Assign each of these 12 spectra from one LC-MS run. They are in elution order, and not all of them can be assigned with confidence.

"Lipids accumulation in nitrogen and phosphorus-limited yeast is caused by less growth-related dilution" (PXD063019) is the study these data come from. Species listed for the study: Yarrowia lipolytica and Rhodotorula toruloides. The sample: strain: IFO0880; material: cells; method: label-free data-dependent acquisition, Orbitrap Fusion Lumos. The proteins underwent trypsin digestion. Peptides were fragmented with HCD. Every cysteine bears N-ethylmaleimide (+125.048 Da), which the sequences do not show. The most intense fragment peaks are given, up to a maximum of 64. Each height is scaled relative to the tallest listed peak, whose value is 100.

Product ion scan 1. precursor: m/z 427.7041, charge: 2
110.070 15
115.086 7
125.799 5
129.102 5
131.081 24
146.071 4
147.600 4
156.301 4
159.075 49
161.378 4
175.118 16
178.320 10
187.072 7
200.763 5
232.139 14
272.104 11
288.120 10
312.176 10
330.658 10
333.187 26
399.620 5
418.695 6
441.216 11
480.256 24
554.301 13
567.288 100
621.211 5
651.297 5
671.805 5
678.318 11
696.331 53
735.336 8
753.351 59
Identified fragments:
  175.118 y1
  232.139 y2
  333.187 y3
  480.256 y4
  567.288 y5
  696.331 y6
  753.351 y7
  159.075 b2
  288.120 b3
  678.318 y6-H2O
  735.336 y7-H2O
  131.081 a2
  418.695 parent-H2O^2
  187.072 int GE
Leading candidate: TGESFTGR (very strong)
Monoisotopic mass: 853.3930 Da
Error: +0.8 ppm
Bonds covered: 7 of 7
Observed mass: 853.394 Da

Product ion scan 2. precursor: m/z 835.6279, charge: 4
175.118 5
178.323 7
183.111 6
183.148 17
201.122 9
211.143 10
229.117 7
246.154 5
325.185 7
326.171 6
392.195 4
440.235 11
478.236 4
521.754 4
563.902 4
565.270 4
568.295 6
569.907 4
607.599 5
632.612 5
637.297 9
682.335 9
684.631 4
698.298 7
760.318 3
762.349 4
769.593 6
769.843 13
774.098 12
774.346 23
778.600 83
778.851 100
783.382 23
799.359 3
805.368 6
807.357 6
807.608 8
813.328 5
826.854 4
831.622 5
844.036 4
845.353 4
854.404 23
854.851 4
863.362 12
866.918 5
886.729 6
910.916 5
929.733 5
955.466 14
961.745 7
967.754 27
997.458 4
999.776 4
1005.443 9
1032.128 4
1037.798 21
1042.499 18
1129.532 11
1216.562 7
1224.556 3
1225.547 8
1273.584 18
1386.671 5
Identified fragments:
  175.118 y1
  246.154 y2
  440.235 y4
  568.295 y5
  783.382 y7
  392.195 y7^2
  955.466 y9
  478.236 y9^2
  1042.499 y10
  521.754 y10^2
  1129.532 y11
  565.270 y11^2
  1216.562 y12
  1273.584 y13
  637.297 y13^2
  1386.671 y14
  866.918 y18^2
  997.458 y21^2
  762.349 y24^3
  805.368 y25^3
  886.729 y27^3
  929.733 y28^3
  967.754 y29^3
  1005.443 y30^3
  1037.798 y31^3
  778.600 y31^4
  807.357 y32^4
  229.117 b2
  326.171 b3
  682.335 b6
  1032.128 b31^3
  201.122 a2
  325.185 int PLN
  698.298 int PLNEED
  778.851 y31^4 iso1
  807.608 y32^4 iso1
Leading candidate: LDPLNEEDEGPHSSSASTSLGSSSTATNQGHAR (very strong)
Monoisotopic mass: 3338.4883 Da
Error: -1.7 ppm
Bonds covered: 21 of 32
Protein: Cation efflux family-domain containing protein (FGENESH: predicted gene_11.144, A0A0K3CM75)
Organism: Rhodotorula toruloides
Observed mass: 3338.482 Da

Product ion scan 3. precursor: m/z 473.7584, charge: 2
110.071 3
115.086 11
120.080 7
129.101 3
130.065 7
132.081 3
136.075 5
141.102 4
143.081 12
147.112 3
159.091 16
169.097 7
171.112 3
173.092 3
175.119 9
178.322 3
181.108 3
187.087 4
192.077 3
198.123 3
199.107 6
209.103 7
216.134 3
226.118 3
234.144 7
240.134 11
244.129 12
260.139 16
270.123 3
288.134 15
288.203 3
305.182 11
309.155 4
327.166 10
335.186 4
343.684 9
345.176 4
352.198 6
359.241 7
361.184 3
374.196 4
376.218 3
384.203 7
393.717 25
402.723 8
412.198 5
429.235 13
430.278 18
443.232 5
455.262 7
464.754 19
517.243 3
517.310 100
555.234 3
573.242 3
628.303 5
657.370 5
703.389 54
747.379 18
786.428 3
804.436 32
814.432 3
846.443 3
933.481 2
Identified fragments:
  175.119 y1
  288.203 y2
  359.241 y3
  430.278 y4
  517.310 y5
  703.389 y6
  352.198 y6^2
  804.436 y7
  402.723 y7^2
  143.081 b2
  244.129 b3
  517.243 b5
  343.684 y6-NH3^2
  786.428 y7-H2O
  393.717 y7-H2O^2
  429.235 y8-H2O^2
  226.118 b3-H2O
  412.198 b4-H2O
  115.086 a2
  216.134 a3
  464.754 parent-H2O^2
  173.092 int AT
  260.139 int TW-CO
  270.123 int TW-H2O
  288.134 int TW
  159.091 immonium W
Leading candidate: AATWSAALR (very strong)
Monoisotopic mass: 945.5032 Da
Error: -1.0 ppm
Bonds covered: 7 of 8
Protein: G-patch domain-containing protein (FGENESH: predicted gene_1.672, A0A0K3CCE3)
Organism: Rhodotorula toruloides
Observed mass: 945.502 Da

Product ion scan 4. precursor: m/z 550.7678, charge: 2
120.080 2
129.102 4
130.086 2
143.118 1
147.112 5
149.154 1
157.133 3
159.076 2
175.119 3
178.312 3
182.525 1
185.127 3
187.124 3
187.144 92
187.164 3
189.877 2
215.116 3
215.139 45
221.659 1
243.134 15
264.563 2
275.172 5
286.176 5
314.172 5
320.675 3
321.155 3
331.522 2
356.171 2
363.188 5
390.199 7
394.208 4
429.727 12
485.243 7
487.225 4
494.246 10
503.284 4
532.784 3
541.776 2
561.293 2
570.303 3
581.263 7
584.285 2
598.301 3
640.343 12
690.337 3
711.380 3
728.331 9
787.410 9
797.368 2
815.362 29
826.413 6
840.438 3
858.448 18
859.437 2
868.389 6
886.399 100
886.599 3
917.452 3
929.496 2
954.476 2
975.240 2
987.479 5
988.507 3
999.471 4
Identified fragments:
  147.112 y1
  363.188 y3
  581.263 y5
  728.331 y6
  815.362 y7
  886.399 y8
  999.471 y9
  215.139 b2
  286.176 b3
  129.102 y1-H2O
  130.086 y1-NH3
  868.389 y8-H2O
  187.144 a2
  157.133 int LA-CO
  159.076 int AS
  185.127 int LA
  120.080 immonium F
Leading candidate: TLASFSMTDK (very strong)
Monoisotopic mass: 1099.5220 Da
Error: -0.8 ppm
Bonds covered: 7 of 9
Observed mass: 1099.521 Da

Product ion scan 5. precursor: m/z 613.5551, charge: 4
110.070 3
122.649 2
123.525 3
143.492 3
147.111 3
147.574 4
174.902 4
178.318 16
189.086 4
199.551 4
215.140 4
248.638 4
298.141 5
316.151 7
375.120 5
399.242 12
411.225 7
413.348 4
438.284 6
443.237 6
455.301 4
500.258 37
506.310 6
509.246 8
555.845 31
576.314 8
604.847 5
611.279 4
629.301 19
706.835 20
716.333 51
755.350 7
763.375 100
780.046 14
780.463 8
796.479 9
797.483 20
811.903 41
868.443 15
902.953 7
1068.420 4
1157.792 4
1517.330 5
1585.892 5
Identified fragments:
  443.237 y4
  500.258 y5
  629.301 y6
  716.333 y7
  780.046 y22^3
  438.284 b4
  576.314 b11^2
  763.375 b14^2
  811.903 b15^2
  868.443 b16^2
  902.953 b17-H2O^2
  110.070 immonium H
Leading candidate: LPARPPPPGMHMQDPLSEGGPNR (strong)
Monoisotopic mass: 2450.1947 Da
Error: -1.4 ppm
Bonds covered: 9 of 22
Observed mass: 2450.191 Da

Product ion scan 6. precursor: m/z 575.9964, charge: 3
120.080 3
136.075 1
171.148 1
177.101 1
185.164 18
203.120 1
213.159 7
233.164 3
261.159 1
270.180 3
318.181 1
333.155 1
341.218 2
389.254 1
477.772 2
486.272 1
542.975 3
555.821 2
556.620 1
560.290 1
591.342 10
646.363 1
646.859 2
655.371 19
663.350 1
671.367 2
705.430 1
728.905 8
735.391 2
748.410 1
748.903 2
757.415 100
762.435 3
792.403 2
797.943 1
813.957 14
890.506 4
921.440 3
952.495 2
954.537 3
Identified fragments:
  954.537 y9
  477.772 y9^2
  555.821 y10^2
  591.342 y11^2
  655.371 y12^2
  728.905 y13^2
  486.272 y13^3
  757.415 y14^2
  813.957 y15^2
  542.975 y15^3
  213.159 b2
  270.180 b3
  646.363 y12-H2O^2
  646.859 y12-NH3^2
  748.410 y14-H2O^2
  748.903 y14-NH3^2
  185.164 a2
  318.181 int LGF
  333.155 int GFQ
  120.080 immonium F
Leading candidate: VLGFQARPPGTLVTNR (strong)
Monoisotopic mass: 1724.9686 Da
Error: -0.7 ppm
Bonds covered: 7 of 15
Protein: RNB domain-containing protein (FGENESH: predicted gene_3.87, A0A0K3CB78)
Organism: Rhodotorula toruloides
Observed mass: 1724.967 Da

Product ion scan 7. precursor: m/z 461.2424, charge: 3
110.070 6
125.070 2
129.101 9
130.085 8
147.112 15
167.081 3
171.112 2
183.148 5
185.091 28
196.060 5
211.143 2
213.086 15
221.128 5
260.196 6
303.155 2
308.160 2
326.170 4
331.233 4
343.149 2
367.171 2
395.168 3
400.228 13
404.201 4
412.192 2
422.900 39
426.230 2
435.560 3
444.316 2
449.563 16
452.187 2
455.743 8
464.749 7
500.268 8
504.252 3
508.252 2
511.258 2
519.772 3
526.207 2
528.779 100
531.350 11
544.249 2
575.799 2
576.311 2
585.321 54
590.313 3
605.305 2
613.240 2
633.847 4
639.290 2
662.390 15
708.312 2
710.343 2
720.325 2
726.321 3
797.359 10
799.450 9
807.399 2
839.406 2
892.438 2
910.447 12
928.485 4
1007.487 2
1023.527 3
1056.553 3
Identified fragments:
  147.112 y1
  260.196 y2
  331.233 y3
  444.316 y4
  531.350 y5
  662.390 y6
  799.450 y7
  400.228 y7^2
  928.485 y8
  464.749 y8^2
  500.268 y9^2
  1056.553 y10
  528.779 y10^2
  585.321 y11^2
  633.847 y12^2
  422.900 y12^3
  213.086 b2
  326.170 b3
  720.325 b7
  129.101 y1-H2O
  130.085 y1-NH3
  455.743 y8-H2O^2
  519.772 y10-H2O^2
  576.311 y11-H2O^2
  308.160 b3-H2O
  185.091 a2
  171.112 int LG
  183.148 int PL-CO
  211.143 int PL
  395.168 int GAEH
  605.305 int PLGAEH
  110.070 immonium H
Leading candidate: DPLGAEHMSLALK (very strong)
Monoisotopic mass: 1380.7071 Da
Error: -1.3 ppm
Bonds covered: 12 of 12
Protein: Acetyltransferase (FGENESH: predicted gene_10.114, A0A0K3CQF1)
Organism: Rhodotorula toruloides
Observed mass: 1380.705 Da

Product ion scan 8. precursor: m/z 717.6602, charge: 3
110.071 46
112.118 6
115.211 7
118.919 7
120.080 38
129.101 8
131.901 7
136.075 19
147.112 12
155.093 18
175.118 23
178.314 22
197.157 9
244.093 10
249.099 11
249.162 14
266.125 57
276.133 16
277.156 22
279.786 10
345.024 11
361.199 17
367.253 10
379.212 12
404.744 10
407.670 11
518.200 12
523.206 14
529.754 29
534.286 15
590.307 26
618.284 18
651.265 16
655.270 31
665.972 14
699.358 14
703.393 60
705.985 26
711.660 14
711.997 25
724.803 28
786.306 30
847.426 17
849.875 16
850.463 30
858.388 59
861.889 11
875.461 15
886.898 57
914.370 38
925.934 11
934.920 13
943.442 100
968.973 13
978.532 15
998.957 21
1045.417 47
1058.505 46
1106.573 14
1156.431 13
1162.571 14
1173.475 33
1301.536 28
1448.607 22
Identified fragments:
  175.118 y1
  518.200 y3
  655.270 y4
  786.306 y5
  914.370 y6
  1045.417 y7
  523.206 y7^2
  1173.475 y8
  1301.536 y9
  651.265 y9^2
  1448.607 y10
  724.803 y10^2
  858.388 y13^2
  886.898 y14^2
  943.442 y15^2
  266.125 b2
  379.212 b3
  590.307 b6
  703.393 b7
  850.463 b8
  978.532 b9
  1106.573 b10
  1156.431 y8-NH3
  849.875 y13-NH3^2
  934.920 y15-NH3^2
  998.957 y16-NH3^2
  249.099 b2-NH3
  361.199 b3-H2O
  711.660 parent-H2O^3
  711.997 parent-NH3^3
  110.071 immonium H
  120.080 immonium F
Leading candidate: HQLGPGIFQQMQMHCDR (very strong)
Monoisotopic mass: 2149.9608 Da
Error: -1.0 ppm
Bonds covered: 13 of 16
Observed mass: 2149.959 Da

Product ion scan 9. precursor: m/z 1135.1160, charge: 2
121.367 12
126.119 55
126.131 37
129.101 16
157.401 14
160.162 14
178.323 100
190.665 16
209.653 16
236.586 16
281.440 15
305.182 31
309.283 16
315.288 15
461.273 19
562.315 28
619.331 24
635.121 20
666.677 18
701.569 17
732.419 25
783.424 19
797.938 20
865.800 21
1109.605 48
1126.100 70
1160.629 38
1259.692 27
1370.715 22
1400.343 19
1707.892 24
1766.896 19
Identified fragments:
  305.182 y3
  461.273 y5
  562.315 y6
  732.419 y8
  1160.629 y14
  1259.692 y15
  783.424 b9
  1109.605 b13
  619.331 b15^2
  1707.892 b21
  129.101 y1-H2O
  1126.100 parent-H2O^2
Leading candidate: ARDAVAAAGGAVVGAASAAGLTGVASK (strong)
Monoisotopic mass: 2268.2186 Da
Error: -0.5 ppm
Bonds covered: 8 of 26
Protein: PapD-like protein (FGENESH: predicted gene_14.173, A0A0K3CPZ4)
Organism: Rhodotorula toruloides
Observed mass: 2268.217 Da

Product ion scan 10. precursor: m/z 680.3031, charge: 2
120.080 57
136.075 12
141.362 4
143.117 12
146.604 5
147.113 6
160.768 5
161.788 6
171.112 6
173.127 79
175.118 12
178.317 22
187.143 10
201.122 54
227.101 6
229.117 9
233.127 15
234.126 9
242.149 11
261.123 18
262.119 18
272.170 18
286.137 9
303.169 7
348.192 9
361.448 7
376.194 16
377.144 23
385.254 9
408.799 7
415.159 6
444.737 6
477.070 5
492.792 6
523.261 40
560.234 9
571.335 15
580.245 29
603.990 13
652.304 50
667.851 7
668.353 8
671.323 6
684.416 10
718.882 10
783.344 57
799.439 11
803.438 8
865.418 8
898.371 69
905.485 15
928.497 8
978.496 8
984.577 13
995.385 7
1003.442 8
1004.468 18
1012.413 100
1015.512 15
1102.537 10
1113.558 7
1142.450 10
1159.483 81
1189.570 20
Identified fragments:
  175.118 y1
  376.194 y3
  523.261 y4
  652.304 y5
  783.344 y6
  898.371 y7
  1012.413 y8
  1159.483 y9
  580.245 y9^2
  201.122 b2
  348.192 b3
  995.385 y8-NH3
  1142.450 y9-NH3
  560.234 b5-NH3
  173.127 a2
  234.126 int FN-CO
  262.119 int FN
  377.144 int FND
  120.080 immonium F
Leading candidate: SLFNDMEFNSR (very strong)
Monoisotopic mass: 1358.5925 Da
Error: -0.6 ppm
Bonds covered: 8 of 10
Observed mass: 1358.592 Da

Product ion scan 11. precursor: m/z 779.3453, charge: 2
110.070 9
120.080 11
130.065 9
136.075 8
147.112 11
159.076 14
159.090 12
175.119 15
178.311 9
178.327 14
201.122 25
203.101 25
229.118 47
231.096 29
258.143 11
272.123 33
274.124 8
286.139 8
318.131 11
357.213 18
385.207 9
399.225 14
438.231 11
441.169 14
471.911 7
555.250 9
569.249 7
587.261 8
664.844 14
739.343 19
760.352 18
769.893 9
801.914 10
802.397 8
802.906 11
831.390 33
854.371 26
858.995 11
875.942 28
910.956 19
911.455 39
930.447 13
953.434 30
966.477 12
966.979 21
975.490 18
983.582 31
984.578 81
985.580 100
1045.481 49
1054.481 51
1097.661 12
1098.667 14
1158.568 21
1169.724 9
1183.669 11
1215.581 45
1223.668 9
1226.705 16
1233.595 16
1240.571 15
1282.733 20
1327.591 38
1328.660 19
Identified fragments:
  147.112 y1
  438.231 y4
  739.343 y6
  854.371 y7
  953.434 y8
  1054.481 y9
  1240.571 y10
  1327.591 y11
  231.096 b2
  318.131 b3
  203.101 a2
  120.080 immonium F
  159.090 immonium W
Leading candidate: TESWTVDWDGSFK (very strong)
Monoisotopic mass: 1556.6783 Da
Error: -1.5 ppm
Bonds covered: 8 of 12
Observed mass: 1556.676 Da

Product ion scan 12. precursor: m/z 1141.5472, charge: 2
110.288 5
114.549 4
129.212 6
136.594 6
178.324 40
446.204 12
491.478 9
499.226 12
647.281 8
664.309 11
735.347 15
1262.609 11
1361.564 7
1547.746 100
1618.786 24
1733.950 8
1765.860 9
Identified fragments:
  1262.609 y12
  1547.746 y15
  1618.786 y16
  1765.860 y17
  446.204 b4
  664.309 b6
  735.347 b7
  499.226 b5-H2O
  647.281 b6-NH3
Leading candidate: NPFSAFAPTSDSNVQSAAAMLR (weak)
Observed mass: 2281.080 Da